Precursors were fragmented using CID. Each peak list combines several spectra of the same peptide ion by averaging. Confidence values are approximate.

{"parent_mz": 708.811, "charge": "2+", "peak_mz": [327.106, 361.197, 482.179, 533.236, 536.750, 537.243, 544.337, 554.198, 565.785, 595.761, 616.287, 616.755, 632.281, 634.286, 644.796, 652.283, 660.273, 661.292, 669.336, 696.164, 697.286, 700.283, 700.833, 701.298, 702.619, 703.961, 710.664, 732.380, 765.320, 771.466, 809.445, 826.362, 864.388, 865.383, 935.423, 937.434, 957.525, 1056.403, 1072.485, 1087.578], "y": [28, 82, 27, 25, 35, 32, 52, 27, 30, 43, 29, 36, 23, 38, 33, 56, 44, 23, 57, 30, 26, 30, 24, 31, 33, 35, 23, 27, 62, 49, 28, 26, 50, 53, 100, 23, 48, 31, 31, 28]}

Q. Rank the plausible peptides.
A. PSC[Carbamidomethyl]HAVMTGDWR
Probability correct: 99%
Close rivals: none close

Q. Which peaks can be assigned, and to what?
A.
361.197 y2
533.236 y4
634.286 y5
765.320 y6
864.388 y7
935.423 y8
1072.485 y9
536.750 y9^2
616.755 y10^2
660.273 y11^2
482.179 b4
652.283 b6
1056.403 b10
616.287 y5-H2O
327.106 b3-H2O
700.283 precursor-NH3^2
537.243 y9^2+i
865.383 y7+i